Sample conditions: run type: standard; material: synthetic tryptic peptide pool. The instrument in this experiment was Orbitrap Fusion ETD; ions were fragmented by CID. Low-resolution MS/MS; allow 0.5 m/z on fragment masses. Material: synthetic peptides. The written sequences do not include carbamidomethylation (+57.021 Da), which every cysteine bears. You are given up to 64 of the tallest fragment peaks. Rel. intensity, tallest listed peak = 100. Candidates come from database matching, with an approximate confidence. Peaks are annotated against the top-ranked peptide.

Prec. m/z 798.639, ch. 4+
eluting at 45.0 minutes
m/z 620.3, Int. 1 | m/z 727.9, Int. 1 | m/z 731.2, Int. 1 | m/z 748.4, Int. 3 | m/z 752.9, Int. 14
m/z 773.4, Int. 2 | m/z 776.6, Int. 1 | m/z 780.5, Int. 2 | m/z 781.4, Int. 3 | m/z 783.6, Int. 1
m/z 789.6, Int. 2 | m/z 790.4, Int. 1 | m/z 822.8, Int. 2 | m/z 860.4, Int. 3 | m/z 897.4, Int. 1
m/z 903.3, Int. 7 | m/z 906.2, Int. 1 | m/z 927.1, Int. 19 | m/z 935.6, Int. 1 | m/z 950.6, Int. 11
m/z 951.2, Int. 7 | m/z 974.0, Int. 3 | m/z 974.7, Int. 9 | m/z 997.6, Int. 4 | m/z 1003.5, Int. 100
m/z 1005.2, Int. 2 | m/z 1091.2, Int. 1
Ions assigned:
773.4,y20+++
860.4,y22+++ +IF
903.3,y23+++ +E
927.1,y24+++ +A
950.6,y25+++ +A
1003.5,y27+++ +SA
748.4,b15++
974.7,b19++
Candidates, best first:
  AISAAAEIFHGNAQNDAHEFLAHCLDQLK, secure, 99%
Theoretical neutral mass: 3190.5254 Da; Explained intensity: 75%; Cleavages seen: 8 of 28; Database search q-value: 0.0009; Precursor neutral mass: 3190.527 Da; Stretches of unproven order: A1-I2, S3-A4, I8-F9, H10-N15, D16-E19, F20-K29